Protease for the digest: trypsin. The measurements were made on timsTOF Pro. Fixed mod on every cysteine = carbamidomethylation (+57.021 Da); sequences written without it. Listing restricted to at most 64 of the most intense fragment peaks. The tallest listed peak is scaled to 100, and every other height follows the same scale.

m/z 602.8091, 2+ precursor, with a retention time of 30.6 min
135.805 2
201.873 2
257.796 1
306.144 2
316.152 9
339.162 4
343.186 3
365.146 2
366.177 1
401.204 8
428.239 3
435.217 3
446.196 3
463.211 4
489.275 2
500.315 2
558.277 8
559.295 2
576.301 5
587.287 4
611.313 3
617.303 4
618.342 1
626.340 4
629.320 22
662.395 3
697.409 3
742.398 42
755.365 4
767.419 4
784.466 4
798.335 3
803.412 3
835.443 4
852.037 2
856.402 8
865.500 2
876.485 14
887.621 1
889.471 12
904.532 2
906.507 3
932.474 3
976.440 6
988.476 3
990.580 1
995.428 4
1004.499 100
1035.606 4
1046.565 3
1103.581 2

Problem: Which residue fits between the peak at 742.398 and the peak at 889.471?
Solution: Gap of 147.073 observed, consistent with residue mass 147.068 for phenylalanine (F).

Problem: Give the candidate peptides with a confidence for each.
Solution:
1) TVDFIIDEPR: 99%

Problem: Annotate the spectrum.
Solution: 316.152 b3; 401.204 y3; 463.211 b4; 576.301 b5; 611.313 y5-H2O; 629.320 y5; 742.398 y6; 889.471 y7; 1004.499 y8; 1103.581 y9

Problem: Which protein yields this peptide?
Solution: methylmalonate-semialdehyde dehydrogenase (CoA acylating) (PDIGIT_LOCUS5205, A0A9W4UC23), residues 277 to 286.

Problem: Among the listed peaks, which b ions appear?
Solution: b3, b4 and b5.

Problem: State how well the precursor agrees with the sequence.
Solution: The theoretical m/z is 602.8141, which gives an error of -8.2 ppm.

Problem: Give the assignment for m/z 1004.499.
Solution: You are looking at y8 at m/z 1004.499, which corresponds to the last 8 residues (DFIIDEPR), charge 1+.